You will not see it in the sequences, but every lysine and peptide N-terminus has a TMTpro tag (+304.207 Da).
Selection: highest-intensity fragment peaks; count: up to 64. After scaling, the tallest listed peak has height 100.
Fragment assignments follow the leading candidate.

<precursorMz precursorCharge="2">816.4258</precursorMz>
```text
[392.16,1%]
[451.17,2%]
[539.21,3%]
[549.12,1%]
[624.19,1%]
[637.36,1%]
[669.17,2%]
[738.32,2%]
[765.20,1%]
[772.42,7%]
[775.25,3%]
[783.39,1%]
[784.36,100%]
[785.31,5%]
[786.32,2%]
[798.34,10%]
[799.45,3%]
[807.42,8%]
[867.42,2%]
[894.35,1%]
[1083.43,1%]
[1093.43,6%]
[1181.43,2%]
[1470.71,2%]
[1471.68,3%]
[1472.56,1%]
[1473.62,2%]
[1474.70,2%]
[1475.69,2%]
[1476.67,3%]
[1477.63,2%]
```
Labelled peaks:
m/z 451.17: y1
m/z 637.36: y3
m/z 1093.43: y7
m/z 392.16: b1
m/z 539.21: b2
m/z 894.35: b5
m/z 1181.43: b8
m/z 807.42: p-H2O²⁺
Best hit: SM(ox)PEQ(deam)TGEK (prob. 0.90)
Error: +0.1 ppm
Cleavages seen: 5 of 8
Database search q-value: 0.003
Measured neutral mass: 1630.837 Da

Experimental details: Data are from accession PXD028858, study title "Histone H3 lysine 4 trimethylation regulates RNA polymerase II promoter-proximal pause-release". Organism of origin: Mus musculus. Cell lysates immunoprecipitated with anti-RNAPII (8WG16) or IgG, on-bead trypsin/LysC digestion, TMTpro labelling, pooled, high-pH reversed-phase fractionation into 4 fractions plus unfractionated; nanoAcquity LC on Orbitrap Fusion Lumos. Sample conditions: strain: E14 embryonic stem cells, DPY30-mAID; material: cells; extract: immunoprecipitate; mixed conditions: vehicle (DMSO) 0 h and auxin 8 h; anti-RNA polymerase II and IgG control pull-downs. Digested with trypsin. MS2 spectra: CID, acquired on Orbitrap Fusion Lumos. Fragments were measured at unit resolution, so match them within 0.5 m/z.